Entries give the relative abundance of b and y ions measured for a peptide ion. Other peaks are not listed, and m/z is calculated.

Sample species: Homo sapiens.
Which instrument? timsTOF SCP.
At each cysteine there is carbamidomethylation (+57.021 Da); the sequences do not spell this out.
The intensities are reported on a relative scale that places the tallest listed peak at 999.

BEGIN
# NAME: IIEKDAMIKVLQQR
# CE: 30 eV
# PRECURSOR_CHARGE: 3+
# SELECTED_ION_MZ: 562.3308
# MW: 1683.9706
m/z intensity label
227.18 187 b(2)
303.18 408 y(2)
386.25 461 y(6)^2+
431.24 264 y(3)
442.79 380 y(7)^2+
508.31 279 y(8)^2+
543.83 562 y(9)^2+
544.32 999 y(4)
571.34 96 b(10)^2+
599.34 399 b(5)
601.34 567 y(10)^2+
643.39 423 y(5)
665.39 163 y(11)^2+
670.38 226 b(6)
729.91 365 y(12)^2+
771.48 692 y(6)
786.45 317 y(13)^2+
801.42 269 b(7)
884.57 403 y(7)
914.50 207 b(8)
1015.61 207 y(8)
1086.65 207 y(9)
END

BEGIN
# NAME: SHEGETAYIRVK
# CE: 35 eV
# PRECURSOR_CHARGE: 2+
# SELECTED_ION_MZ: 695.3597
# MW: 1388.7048
m/z intensity label
354.14 192 b(3)
411.16 922 b(4)
540.20 730 b(5)
641.25 250 b(6)
678.43 173 y(5)
749.47 999 y(6)
850.51 864 y(7)
988.44 864 b(9)
END

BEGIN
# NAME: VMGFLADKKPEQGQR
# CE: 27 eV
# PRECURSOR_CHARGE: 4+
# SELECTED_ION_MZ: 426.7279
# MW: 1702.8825
m/z intensity label
288.14 398 b(3)
485.78 971 y(8)^2+
488.26 287 y(4)
543.29 481 y(9)^2+
544.30 805 b(10)^2+
578.81 943 y(10)^2+
714.35 999 y(6)
737.39 703 y(13)^2+
842.45 490 y(7)
970.54 176 y(8)
END

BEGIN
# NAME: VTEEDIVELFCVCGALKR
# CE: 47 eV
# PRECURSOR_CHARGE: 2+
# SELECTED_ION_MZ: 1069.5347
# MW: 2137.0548
m/z intensity label
416.30 520 y(3)
459.21 999 b(4)
544.36 438 y(5)
574.24 703 b(5)
687.32 744 b(6)
704.39 622 y(6)
786.39 673 b(7)
803.46 306 y(7)
915.43 459 b(8)
963.49 795 y(8)
1028.51 398 b(9)
1110.55 102 y(9)
1223.64 255 y(10)
END

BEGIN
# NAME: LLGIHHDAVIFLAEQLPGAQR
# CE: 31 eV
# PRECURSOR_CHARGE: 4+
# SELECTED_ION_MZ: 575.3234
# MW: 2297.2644
m/z intensity label
264.65 599 y(5)^2+
303.18 277 y(2)
374.21 220 y(3)
429.24 533 b(8)^2+
431.24 339 y(4)
478.77 427 b(9)^2+
528.29 999 y(5)
535.31 317 b(10)^2+
541.80 282 y(10)^2+
608.85 163 b(11)^2+
641.37 317 y(6)
665.39 321 b(12)^2+
671.40 202 b(6)
700.91 392 b(13)^2+
765.43 229 b(14)^2+
769.43 194 y(7)
786.43 97 b(7)
829.46 229 b(15)^2+
857.46 167 b(8)
898.47 114 y(8)
956.53 251 b(9)
1069.62 321 b(10)
END

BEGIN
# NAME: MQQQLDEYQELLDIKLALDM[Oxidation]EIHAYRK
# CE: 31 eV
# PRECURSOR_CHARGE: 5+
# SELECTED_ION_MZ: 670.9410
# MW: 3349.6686
m/z intensity label
260.11 304 b(2)
388.16 623 b(3)
516.22 791 b(4)
532.27 999 y(8)^2+
537.31 424 y(4)
589.78 512 y(9)^2+
646.33 576 y(10)^2+
674.37 488 y(5)
681.85 368 y(11)^2+
738.39 480 y(12)^2+
744.33 663 b(6)
787.46 360 y(6)
873.38 431 b(7)
916.49 424 y(15)^2+
995.00 471 b(16)^2+
END

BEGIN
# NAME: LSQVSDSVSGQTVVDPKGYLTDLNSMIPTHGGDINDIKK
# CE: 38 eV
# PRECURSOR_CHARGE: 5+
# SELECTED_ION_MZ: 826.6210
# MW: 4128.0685
m/z intensity label
275.21 484 y(2)
329.18 999 b(3)
388.29 262 y(3)
428.25 967 b(4)
503.32 357 y(4)
515.28 420 b(5)
548.79 817 y(10)^2+
617.36 389 y(5)
630.31 404 b(6)
647.84 904 y(12)^2+
704.38 698 y(13)^2+
717.34 666 b(7)
730.45 278 y(6)
769.90 491 y(14)^2+
813.42 738 y(15)^2+
816.41 357 b(8)
864.44 729 b(17)^2+
870.44 904 y(16)^2+
903.44 444 b(9)
926.98 563 y(17)^2+
959.52 198 y(9)
960.46 491 b(10)
974.49 309 b(19)^2+
984.50 182 y(18)^2+
1031.03 587 b(20)^2+
1088.52 317 b(11)
1189.57 476 b(12)
1197.62 143 y(11)
1201.60 333 y(22)^2+
1294.68 436 y(12)
1387.71 500 b(14)
END